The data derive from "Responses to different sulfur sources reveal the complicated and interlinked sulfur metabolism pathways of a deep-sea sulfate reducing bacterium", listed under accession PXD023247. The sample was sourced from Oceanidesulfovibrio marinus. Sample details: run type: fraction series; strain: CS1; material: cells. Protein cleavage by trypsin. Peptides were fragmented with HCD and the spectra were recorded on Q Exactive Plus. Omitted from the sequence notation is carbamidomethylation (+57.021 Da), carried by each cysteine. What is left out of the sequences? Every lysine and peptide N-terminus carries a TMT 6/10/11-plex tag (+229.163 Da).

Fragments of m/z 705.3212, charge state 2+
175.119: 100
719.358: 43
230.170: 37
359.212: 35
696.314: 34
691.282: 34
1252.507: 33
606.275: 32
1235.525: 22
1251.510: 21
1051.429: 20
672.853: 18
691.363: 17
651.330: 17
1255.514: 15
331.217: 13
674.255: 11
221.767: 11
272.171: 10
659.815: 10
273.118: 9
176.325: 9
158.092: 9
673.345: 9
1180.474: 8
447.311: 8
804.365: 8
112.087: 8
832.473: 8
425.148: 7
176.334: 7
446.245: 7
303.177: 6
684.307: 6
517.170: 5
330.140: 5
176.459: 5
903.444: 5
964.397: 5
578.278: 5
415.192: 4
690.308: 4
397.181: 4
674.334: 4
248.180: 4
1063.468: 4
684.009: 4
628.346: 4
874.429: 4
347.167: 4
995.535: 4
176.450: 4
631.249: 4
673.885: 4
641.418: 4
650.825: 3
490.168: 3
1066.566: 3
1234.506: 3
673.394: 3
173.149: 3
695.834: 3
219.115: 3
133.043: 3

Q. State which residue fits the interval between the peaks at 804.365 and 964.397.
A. Gap of 160.032 observed, consistent with residue mass 160.031 for cysteine (C) with carbamidomethylation.

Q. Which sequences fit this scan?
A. ESCIPSCGDR
How sure: very strong
Could also be: none found

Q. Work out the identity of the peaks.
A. 112.087 Imm-R-NH3, 133.043 Imm-C(cam), 158.092 y1-NH3, 175.119 y1, 230.170 whole tag, 273.118 y2-NH3, 330.140 y3-NH3, 331.217 a1, 347.167 y3, 359.212 b1, 446.245 b2, 490.168 y4-NH3, 517.170 internal PSCGD, 578.278 a3, 606.275 b3, 674.255 y6-NH3, 691.282 y6, 691.363 a4, 696.314 precursor-H2O^2+, 719.358 b4, 804.365 y7, 903.444 b6, 964.397 y8, 1051.429 y9, 1063.468 b7, 1235.525 b9

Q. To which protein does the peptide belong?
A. Glycosyltransferase family 2 protein (E8L03_11220, A0ABX6NIM3), residues 492 to 501; it is shared, with other genes numbering 1.

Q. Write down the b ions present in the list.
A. b1, b2, b3, b4, b6, b7 and b9.

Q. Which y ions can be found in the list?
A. y1, y3, y6, y7, y8 and y9.